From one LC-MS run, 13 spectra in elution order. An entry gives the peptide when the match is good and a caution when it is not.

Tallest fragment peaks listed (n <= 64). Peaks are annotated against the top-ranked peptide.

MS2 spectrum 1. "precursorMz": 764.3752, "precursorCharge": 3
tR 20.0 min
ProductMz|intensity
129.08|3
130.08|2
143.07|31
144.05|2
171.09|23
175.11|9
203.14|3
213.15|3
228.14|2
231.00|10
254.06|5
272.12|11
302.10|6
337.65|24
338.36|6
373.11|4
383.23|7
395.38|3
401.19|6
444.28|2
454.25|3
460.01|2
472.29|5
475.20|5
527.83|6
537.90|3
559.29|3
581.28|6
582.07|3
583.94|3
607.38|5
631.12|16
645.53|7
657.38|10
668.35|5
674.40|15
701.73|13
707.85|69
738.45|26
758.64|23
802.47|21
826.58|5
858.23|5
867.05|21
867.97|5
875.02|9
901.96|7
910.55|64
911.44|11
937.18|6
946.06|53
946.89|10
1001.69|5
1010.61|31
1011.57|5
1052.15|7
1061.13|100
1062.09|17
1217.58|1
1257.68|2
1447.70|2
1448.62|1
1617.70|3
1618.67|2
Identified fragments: 143.07 [a2] | 171.09 [b2] | 175.11 [y1] | 203.14 [y3^2] | 254.06 [b3-18] | 272.12 [b3] | 337.65 [y5^2] | 383.23 [b4-18] | 395.38 [y6^2] | 401.19 [b4] | 444.28 [a5] | 454.25 [b5-18] | 472.29 [b5] | 537.90 [y9^2] | 559.29 [b6] | 581.28 [y10^2] | 607.38 [y16^3] | 631.12 [y17^3] | 645.53 [y11^2] | 657.38 [y5-17] | 674.40 [y5] | 701.73 [y19-18^3 or y12-17^2] | 707.85 [y19^3] | 738.45 [y13^2] | 758.64 [parent-18^3] | 802.47 [y14^2] | 867.05 [y15^2] | 910.55 [y16^2] | 937.18 [y17-18^2] | 946.06 [y17^2] | 1010.61 [y18^2] | 1052.15 [y19-18^2] | 1061.13 [y19^2] | 1217.58 [b12] | 1617.70 [b16] | 1618.67 [b16 M+1]
Top hit: AVTEASEQGEKSGVEDLRTER (very strong, 99%)
Mass error: +0.0 ppm
Backbone bonds with an ion: 14 of 20
Taxon: Mus musculus
Neutral mass: 2290.104 Da

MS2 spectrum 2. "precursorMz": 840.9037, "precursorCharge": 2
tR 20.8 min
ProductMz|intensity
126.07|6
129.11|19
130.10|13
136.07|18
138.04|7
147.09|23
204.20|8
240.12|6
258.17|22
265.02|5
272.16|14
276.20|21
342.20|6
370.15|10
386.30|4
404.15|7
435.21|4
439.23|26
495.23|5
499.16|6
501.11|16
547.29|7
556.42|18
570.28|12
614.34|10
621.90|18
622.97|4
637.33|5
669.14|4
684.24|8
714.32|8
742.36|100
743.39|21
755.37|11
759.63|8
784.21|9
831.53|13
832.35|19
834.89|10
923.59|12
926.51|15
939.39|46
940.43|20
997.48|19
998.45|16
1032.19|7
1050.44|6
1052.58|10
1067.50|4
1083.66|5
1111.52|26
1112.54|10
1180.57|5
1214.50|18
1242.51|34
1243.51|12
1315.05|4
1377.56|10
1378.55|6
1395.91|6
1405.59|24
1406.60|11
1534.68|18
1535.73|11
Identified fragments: 126.07 [b2-17] | 129.11 [y1-18] | 136.07 [Imm-Y] | 147.09 [y1] | 258.17 [y2-18] | 276.20 [y2] | 386.30 [b4] | 439.23 [y3] | 501.11 [b5] | 556.42 [b11^2] | 570.28 [y4] | 614.34 [b6] | 621.90 [b12^2] | 684.24 [y5] | 714.32 [a7] | 742.36 [b7] | 743.39 [b7 M+1] | 755.37 [y6] | 926.51 [b9] | 939.39 [y8] | 940.43 [y8 M+1] | 997.48 [b10] | 1050.44 [y9-17] | 1067.50 [y9] | 1111.52 [b11] | 1112.54 [b11 M+1] | 1180.57 [y10] | 1242.51 [b12] | 1243.51 [b12 M+1] | 1405.59 [b13] | 1406.60 [b13 M+1] | 1534.68 [b14] | 1535.73 [b14 M+1]
Top hit: AASRDLQPSANMYEK (very strong, 99%)
Mass error: -0.5 ppm
Backbone bonds with an ion: 10 of 14
Taxon: Mus musculus
Neutral mass: 1679.793 Da

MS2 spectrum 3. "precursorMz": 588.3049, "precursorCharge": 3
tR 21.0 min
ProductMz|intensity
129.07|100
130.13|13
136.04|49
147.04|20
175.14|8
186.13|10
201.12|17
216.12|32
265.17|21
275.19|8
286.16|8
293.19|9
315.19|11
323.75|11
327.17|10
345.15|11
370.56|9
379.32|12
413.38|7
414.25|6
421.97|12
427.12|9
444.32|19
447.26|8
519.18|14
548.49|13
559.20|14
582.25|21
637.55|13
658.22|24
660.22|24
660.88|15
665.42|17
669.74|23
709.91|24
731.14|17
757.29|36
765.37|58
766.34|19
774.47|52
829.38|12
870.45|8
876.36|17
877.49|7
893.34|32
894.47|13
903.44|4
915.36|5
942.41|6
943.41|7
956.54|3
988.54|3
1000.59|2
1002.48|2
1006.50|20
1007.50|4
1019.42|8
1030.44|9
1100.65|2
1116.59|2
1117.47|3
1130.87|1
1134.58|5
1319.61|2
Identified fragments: no ion series assigned
Top hit: not identified
Neutral mass: 1761.893 Da

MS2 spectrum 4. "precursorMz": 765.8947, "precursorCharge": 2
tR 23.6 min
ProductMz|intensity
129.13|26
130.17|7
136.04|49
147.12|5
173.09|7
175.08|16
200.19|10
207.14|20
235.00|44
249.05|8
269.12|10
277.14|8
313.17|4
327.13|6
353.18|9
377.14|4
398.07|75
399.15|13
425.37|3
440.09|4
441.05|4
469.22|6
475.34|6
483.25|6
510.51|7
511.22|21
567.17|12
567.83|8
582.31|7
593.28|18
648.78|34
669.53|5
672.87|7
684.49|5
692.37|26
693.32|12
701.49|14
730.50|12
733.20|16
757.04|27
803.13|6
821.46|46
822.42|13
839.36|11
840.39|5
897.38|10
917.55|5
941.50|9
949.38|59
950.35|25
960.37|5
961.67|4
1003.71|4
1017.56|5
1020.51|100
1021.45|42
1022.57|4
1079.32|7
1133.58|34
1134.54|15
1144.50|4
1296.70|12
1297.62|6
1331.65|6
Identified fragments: 136.04 [Imm-Y] | 175.08 [y1] | 207.14 [a2] | 235.00 [b2] | 398.07 [b3] | 399.15 [b3 M+1] | 475.34 [y8^2] | 483.25 [a4] | 511.22 [b4] | 567.17 [y10^2] | 582.31 [b5] | 593.28 [y5] | 648.78 [y11^2] | 692.37 [y6 or b6-18] | 730.50 [y12^2] | 757.04 [parent-18^2] | 821.46 [y7] | 839.36 [b7] | 840.39 [b7 M+1] | 949.38 [y8] | 950.35 [y8 M+1] | 1020.51 [y9] | 1021.45 [y9 M+1] | 1133.58 [y10] | 1134.54 [y10 M+1] | 1296.70 [y11] | 1297.62 [y11 M+1]
Top hit: AYYIAKEVSTTER (very strong, 99%)
Mass error: +1.5 ppm
Backbone bonds with an ion: 9 of 12
Taxon: Mus musculus
Neutral mass: 1529.775 Da

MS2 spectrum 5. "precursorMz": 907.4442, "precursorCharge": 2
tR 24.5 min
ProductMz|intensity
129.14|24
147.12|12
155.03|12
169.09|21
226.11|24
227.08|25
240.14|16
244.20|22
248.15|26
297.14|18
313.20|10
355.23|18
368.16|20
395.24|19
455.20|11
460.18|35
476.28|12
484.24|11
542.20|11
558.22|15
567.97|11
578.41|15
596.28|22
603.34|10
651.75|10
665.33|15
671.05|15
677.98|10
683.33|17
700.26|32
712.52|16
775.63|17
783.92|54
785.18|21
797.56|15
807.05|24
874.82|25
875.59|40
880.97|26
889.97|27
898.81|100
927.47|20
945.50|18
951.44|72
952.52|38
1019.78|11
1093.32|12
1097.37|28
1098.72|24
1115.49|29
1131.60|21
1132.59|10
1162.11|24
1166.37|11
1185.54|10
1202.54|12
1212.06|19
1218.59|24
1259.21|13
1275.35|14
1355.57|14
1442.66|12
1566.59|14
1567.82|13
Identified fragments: 129.14 [y1-18] | 147.12 [y1] | 248.15 [y2] | 355.23 [b4-17] | 460.18 [y4] | 596.28 [b6] | 665.33 [b7-18] | 677.98 [b12^2] | 683.33 [b7] | 783.92 [b14^2] | 807.05 [y14^2] | 898.81 [parent-18^2] | 927.47 [y8-18] | 945.50 [y8] | 1131.60 [y9] | 1132.59 [y9 M+1] | 1218.59 [y10] | 1355.57 [y11] | 1442.66 [y12] | 1566.59 [b14]
Top hit: SNGLSHSWSERIPDTK (very strong, 99%)
Mass error: -0.9 ppm
Backbone bonds with an ion: 9 of 15
Taxon: Mus musculus
Neutral mass: 1812.874 Da

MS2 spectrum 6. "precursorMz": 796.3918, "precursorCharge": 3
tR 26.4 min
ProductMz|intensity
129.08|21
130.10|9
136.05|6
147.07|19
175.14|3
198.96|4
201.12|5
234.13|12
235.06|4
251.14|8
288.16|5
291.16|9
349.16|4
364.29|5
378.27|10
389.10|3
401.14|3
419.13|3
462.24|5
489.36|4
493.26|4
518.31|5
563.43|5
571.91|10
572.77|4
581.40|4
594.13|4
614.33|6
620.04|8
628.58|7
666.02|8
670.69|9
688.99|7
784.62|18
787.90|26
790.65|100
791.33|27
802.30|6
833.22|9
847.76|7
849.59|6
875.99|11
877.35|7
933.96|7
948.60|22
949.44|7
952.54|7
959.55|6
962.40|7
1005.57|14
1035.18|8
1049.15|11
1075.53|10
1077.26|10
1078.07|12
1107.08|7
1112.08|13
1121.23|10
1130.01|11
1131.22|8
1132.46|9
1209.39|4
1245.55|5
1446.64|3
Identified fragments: 129.08 [y1-18] | 147.07 [y1] | 234.13 [y2] | 291.16 [y3] | 378.27 [y4] | 518.31 [y11^2] | 571.91 [b9^2] | 614.33 [y13-18^2] | 670.69 [b18^3] | 790.65 [parent-18^3] | 791.33 [b14^2] | 875.99 [y17^2] | 933.96 [y18^2] | 948.60 [b17^2] | 1005.57 [b18^2] | 1049.15 [b19^2] | 1077.26 [y20^2] | 1112.08 [b21-18^2] | 1121.23 [b21^2] | 1132.46 [y12] | 1245.55 [y13]
Top hit: YAMRDLVHRLPGGNNSNNSGSK (very strong, 99%)
Mass error: -1.0 ppm
Backbone bonds with an ion: 12 of 21
Taxon: Mus musculus
Neutral mass: 2386.154 Da

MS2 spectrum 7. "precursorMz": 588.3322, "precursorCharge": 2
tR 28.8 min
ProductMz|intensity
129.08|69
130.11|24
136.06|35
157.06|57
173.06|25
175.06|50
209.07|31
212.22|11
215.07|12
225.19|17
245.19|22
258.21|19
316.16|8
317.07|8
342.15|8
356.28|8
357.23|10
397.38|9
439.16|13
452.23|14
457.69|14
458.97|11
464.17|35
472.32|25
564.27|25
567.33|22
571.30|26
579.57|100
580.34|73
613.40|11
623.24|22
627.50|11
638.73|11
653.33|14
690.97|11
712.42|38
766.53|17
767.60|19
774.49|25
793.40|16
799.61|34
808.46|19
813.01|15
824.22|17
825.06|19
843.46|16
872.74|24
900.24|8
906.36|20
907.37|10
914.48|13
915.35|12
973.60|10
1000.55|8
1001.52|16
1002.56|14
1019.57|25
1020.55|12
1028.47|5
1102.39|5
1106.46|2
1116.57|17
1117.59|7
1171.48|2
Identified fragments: 129.08 [a1] | 157.06 [y1-18] | 175.06 [y1] | 316.16 [y3-17] | 397.38 [y7^2] | 452.23 [b4-18] | 464.17 [y4] | 579.57 [parent-18^2] | 712.42 [b6] | 793.40 [y7] | 843.46 [b7] | 906.36 [y8] | 907.37 [y8 M+1] | 914.48 [b8] | 1001.52 [b9] | 1019.57 [y9] | 1020.55 [y9 M+1]
Top hit: RILSLEMASR (very strong, 99%)
Mass error: +0.5 ppm
Backbone bonds with an ion: 7 of 9
Taxon: Mus musculus
Neutral mass: 1174.650 Da

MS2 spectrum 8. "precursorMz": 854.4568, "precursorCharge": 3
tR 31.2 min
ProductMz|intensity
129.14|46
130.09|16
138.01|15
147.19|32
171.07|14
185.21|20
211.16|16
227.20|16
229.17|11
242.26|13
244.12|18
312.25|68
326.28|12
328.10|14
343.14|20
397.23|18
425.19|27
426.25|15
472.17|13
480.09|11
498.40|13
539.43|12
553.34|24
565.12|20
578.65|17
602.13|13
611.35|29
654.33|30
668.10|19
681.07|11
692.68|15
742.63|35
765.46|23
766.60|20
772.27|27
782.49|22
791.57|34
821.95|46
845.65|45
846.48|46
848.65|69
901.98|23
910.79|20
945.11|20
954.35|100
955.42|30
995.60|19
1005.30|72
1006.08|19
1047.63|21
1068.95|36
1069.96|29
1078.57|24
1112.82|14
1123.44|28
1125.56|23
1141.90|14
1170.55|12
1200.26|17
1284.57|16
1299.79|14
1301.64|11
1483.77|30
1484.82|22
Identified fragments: 129.14 [y1-18] | 147.19 [y1] | 171.07 [a2] | 312.25 [b3] | 397.23 [a4] | 425.19 [b4] | 553.34 [b5] | 654.33 [b6] | 742.63 [y14^2] | 791.57 [y15^2] | 848.65 [parent-18^3] | 954.35 [y18^2] | 1005.30 [y19^2] | 1068.95 [y20^2] | 1078.57 [b10] | 1125.56 [y21^2] | 1299.79 [y12] | 1483.77 [y14] | 1484.82 [y14 M+1]
Top hit: TPIIKTPEVVPSVAAEESHRGSEK (strong, 90%)
Mass error: -0.4 ppm
Backbone bonds with an ion: 8 of 23
Taxon: Mus musculus
Neutral mass: 2560.349 Da

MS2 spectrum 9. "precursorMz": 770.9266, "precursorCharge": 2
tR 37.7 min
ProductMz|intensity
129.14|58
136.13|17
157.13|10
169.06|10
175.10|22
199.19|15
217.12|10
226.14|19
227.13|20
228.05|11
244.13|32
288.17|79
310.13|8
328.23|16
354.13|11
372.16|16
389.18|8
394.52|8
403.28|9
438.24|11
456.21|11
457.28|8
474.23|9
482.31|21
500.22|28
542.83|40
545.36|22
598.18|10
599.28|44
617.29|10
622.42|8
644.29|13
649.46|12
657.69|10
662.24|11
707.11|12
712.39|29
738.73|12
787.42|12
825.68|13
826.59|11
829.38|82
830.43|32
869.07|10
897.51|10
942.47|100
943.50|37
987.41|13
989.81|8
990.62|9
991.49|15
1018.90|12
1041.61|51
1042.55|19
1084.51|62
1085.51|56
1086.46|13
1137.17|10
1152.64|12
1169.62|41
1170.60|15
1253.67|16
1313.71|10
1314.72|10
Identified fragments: 157.13 [y1-18] | 175.10 [y1] | 542.83 [y10^2] | 707.11 [y13^2] | 712.39 [b7] | 829.38 [y7] | 830.43 [y7 M+1] | 987.41 [y9] | 1084.51 [y10] | 1313.71 [y12] | 1314.72 [y12 M+1]
Top hit: QVTKPSAKQAEPTR (strong, 90%)
Mass error: +1.1 ppm
Backbone bonds with an ion: 6 of 13
Taxon: Mus musculus
Neutral mass: 1539.839 Da

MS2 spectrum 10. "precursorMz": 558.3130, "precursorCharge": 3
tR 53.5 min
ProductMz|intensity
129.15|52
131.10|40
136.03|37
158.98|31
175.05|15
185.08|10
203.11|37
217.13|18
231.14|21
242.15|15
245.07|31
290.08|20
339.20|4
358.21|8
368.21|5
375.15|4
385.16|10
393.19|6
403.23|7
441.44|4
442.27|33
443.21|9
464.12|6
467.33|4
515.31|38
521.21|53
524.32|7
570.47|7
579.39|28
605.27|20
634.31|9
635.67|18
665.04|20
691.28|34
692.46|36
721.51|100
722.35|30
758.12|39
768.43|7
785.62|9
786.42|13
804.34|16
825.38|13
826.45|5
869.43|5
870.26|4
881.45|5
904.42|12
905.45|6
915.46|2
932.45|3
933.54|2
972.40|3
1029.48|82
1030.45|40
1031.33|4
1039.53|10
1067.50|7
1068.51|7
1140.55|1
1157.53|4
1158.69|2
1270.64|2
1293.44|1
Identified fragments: 131.10 [a2] | 158.98 [b2] | 175.05 [y1] | 245.07 [y2-17] | 290.08 [b3] | 385.16 [b4-18] | 393.19 [y3] | 403.23 [b4] | 464.12 [y4] | 515.31 [y10^2] | 521.21 [y5] | 579.39 [y11^2] | 605.27 [b12^2] | 634.31 [y6] | 635.67 [y12^2] | 691.28 [y7] | 692.46 [y13^2] | 758.12 [y14^2] | 804.34 [y8] | 869.43 [b8] | 915.46 [y9-17] | 932.45 [y9] | 933.54 [y9 M+1] | 1029.48 [y10] | 1030.45 [y10 M+1] | 1039.53 [b10] | 1157.53 [y11] | 1158.69 [y11 M+1] | 1270.64 [y12]
Top hit: SAMLLKPQLGLGAMSR (very strong, 99%)
Mass error: +0.4 ppm
Backbone bonds with an ion: 13 of 15
Taxon: Mus musculus
Neutral mass: 1671.917 Da

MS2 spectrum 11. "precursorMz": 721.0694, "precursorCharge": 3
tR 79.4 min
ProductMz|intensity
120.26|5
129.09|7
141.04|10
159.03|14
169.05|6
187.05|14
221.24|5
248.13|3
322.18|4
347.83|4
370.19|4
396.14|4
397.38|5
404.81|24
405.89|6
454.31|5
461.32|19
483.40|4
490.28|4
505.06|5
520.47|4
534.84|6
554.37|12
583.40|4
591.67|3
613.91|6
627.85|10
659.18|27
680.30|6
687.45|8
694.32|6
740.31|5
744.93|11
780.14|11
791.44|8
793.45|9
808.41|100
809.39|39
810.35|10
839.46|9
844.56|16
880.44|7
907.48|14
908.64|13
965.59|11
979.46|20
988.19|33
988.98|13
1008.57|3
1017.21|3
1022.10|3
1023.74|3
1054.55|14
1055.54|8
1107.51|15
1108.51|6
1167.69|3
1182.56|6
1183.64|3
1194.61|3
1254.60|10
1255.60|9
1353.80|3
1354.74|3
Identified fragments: 129.09 [y1-18] | 159.03 [a2] | 169.05 [b2-18] | 187.05 [b2] | 404.81 [y6^2] | 454.31 [y7^2] | 490.28 [b9^2] | 554.37 [b10^2] | 627.85 [b11^2] | 659.18 [y16^3] | 694.32 [y5-17] | 791.44 [y6-17] | 808.41 [y6] | 809.39 [y6 M+1] | 880.44 [b8] | 907.48 [y7] | 979.46 [b9] | 988.19 [y16^2] | 1054.55 [y8] | 1055.54 [y8 M+1] | 1107.51 [b10] | 1108.51 [b10 M+1] | 1182.56 [y9] | 1183.64 [y9 M+1] | 1254.60 [b11] | 1255.60 [b11 M+1] | 1353.80 [b12] | 1354.74 [b12 M+1]
Top hit: GEPVLRDIVQFVPFRNFK (strong, 90%)
Mass error: +0.9 ppm
Backbone bonds with an ion: 6 of 17
Taxon: Mus musculus
Neutral mass: 2160.186 Da

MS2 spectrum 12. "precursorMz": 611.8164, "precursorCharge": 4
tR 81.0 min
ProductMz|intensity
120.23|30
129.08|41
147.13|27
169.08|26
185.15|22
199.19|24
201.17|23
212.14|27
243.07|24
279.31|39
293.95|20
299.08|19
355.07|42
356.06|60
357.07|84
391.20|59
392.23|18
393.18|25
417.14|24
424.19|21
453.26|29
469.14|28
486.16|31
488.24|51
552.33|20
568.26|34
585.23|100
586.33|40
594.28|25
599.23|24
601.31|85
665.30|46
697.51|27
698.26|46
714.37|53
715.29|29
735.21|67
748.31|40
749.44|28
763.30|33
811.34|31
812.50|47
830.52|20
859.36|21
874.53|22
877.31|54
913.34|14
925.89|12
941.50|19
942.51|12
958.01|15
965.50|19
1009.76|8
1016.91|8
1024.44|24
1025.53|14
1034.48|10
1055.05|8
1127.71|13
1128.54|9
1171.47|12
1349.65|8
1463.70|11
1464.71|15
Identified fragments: 129.08 [y1-18] | 147.13 [y1] | 201.17 [b2] | 601.31 [y17^3] | 714.37 [b7] | 715.29 [b7 M+1] | 812.50 [y7-18] | 830.52 [y7 or y15^2] | 913.34 [b9] | 941.50 [y8-18] | 942.51 [y8-18 M+1] | 958.01 [y18^2] | 1024.44 [b10-18] | 1171.47 [b11]
Top hit: LSQNSLAAQEEGSLGEAWAQVKK (strong, 90%)
Mass error: +0.9 ppm
Backbone bonds with an ion: 7 of 22
Taxon: Mus musculus
Neutral mass: 2443.236 Da

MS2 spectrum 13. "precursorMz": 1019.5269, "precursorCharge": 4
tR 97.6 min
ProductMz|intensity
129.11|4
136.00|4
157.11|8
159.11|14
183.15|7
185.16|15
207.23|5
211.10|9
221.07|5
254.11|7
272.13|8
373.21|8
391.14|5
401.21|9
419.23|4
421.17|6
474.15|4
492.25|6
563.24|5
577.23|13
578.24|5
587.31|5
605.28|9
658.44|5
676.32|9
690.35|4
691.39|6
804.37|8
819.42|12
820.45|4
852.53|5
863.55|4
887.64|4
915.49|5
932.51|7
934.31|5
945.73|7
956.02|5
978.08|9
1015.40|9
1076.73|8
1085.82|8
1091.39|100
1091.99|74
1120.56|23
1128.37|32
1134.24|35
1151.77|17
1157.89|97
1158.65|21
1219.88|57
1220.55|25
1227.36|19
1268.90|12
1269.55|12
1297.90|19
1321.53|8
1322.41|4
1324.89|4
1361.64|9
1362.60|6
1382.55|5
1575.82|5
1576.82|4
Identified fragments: 159.11 [Imm-W] | 185.16 [b2] | 254.11 [b3-18] | 272.13 [b3] | 401.21 [b4-18] | 419.23 [b4] | 577.23 [y5] | 578.24 [y5 M+1] | 587.31 [b5-18] | 605.28 [b5] | 676.32 [b6] | 690.35 [y6] | 804.37 [b7] | 819.42 [y7] | 820.45 [y7 M+1] | 852.53 [y15^2] | 887.64 [b16^2] | 915.49 [y8-17] | 932.51 [y8] | 945.73 [y16^2] | 978.08 [y26^3] | 1091.39 [y29^3] | 1120.56 [y10] | 1134.24 [y30^3] | 1151.77 [y20^2] | 1157.89 [y31^3] | 1219.88 [y32^3] | 1268.90 [y33^3] | 1297.90 [y34^3] | 1361.64 [y12 or a13] | 1575.82 [y14] | 1576.82 [y14 M+1]
Top hit: LASFWAQPQDASSREVSPEVWKDVQLSTIELSITTR (very strong, 99%)
Mass error: +2.1 ppm
Backbone bonds with an ion: 16 of 35
Taxon: Mus musculus
Neutral mass: 4074.078 Da

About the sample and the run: The sample under study is from Mus musculus. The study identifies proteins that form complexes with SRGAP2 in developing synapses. Sample details: strain: Swiss; material: brain synaptic membrane fraction; time: postnatal day 15; extract: co-immunoprecipitation, on-bead tryptic digest. Digestion enzyme: trypsin. The fragmentation method was HCD, and the measurements were made on Orbitrap Fusion. Expect fragment mass errors of up to 0.5 m/z.